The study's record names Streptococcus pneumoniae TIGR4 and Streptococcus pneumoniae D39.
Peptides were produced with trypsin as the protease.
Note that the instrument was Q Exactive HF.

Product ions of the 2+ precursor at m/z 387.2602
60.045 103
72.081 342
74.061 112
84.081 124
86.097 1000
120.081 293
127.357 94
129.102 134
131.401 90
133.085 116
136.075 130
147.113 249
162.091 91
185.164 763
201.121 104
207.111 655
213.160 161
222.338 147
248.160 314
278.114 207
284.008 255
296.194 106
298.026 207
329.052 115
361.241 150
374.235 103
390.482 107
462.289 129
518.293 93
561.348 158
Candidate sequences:
1) LVVTLTK: 85%
PTMs: none | Chemical formula: C36H68N8O10 | Theoretical neutral mass: 772.5058 Da | Precursor mass error: +0.0 ppm | Intensity explained: 54% | Backbone bonds with an ion: 5 of 6 | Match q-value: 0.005 | Protein: Pyruvate kinase (pyk, A0A0H2ZQE0) | Location: 402-408 | Organism: Streptococcus pneumoniae | Observed mass: 772.506 Da
Labelled peaks: y1 +K (147.113), y2 +T (248.160), y3 +L (361.241), y4 +T (462.289), b2 +LV (213.160), y1-18 (129.102), a2 (185.164), VT internal (201.121), imm(V) (72.081), imm(T) (74.061), imm(K-17) (84.081), imm(L/I) (86.097)